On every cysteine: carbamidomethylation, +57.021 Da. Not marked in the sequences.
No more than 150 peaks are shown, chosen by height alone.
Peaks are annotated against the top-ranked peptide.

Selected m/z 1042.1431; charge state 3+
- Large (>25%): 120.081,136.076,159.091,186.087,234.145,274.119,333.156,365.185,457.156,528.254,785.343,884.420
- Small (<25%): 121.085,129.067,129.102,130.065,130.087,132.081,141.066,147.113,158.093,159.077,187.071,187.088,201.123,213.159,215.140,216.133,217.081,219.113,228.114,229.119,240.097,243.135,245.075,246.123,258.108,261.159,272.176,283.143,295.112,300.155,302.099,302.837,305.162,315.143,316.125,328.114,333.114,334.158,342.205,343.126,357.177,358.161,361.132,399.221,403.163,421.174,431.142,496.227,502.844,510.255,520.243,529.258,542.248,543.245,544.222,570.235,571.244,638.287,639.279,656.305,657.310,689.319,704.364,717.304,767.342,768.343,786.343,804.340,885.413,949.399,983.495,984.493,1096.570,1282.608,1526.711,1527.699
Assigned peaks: 147.113 [y1] | 234.145 [y2] | 365.185 [y3] | 528.254 [y4] | 656.305 [y5] | 785.343 [y6] | 884.420 [y7] | 983.495 [y8] | 1096.570 [y9] | 1526.711 [y13] | 186.087 [b2] | 333.156 [b3] | 129.102 [y1-H2O] | 130.087 [y1-NH3] | 216.133 [y2-H2O] | 639.279 [y5-NH3] | 767.342 [y6-H2O] | 315.143 [b3-H2O] | 158.093 [a2] | 305.162 [a3] | 159.077 [internal EG-CO] | 187.071 [internal EG] | 201.123 [internal ID-CO] | 213.159 [internal LV] | 215.140 [internal EL-CO] | 217.081 [internal DE-CO] | 219.113 [internal AF] | 229.119 [internal ID] | 240.097 [internal EQ-H2O] | 243.135 [internal EL] | 245.075 [internal DE] | 246.123 [internal SW-CO] | 258.108 [internal EQ] | 261.159 [internal LF] | 274.119 [internal SW] | 295.112 [internal YM] | 300.155 [internal GEL] | 302.099 [internal DEG] | 328.114 [internal PDD] | 342.205 [internal ELV] | 357.177 [internal VEQ] | 358.161 [internal DEL] | 399.221 [internal GELV] | 403.163 [internal EQY-H2O] | 421.174 [internal EQY] | 431.142 [internal DEGE] | 457.156 [internal PDDE] | 520.243 [internal VEQY] | 120.081 [Imm-F] | 136.076 [Imm-Y] | 159.091 [Imm-W] | 121.085 [Imm-F iso1] | 334.158 [b3 iso1] | 529.258 [y4 iso1] | 657.310 [y5 iso1] | 786.343 [y6 iso1] | 984.493 [y8 iso1]
Peptide call: NAFYPDDELFSWIDEGELVVEQYMSK
Confidence: 99%
Formula: C143H202N30O47S
Bonds covered: 12 of 25
Source protein: Membrane protein (PMIP21, B1VJ60)
Measured neutral mass: 3123.407 Da

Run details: Organisms in this study: Candida albicans and Proteus mirabilis HI4320. Conditions of this sample: strain: HI4320; medium: KBM cell culture medium; treatment: none (unconditioned medium); time: 5 h. Peptides were produced with trypsin as the protease. Measurements were performed with Q Exactive HF as the instrument.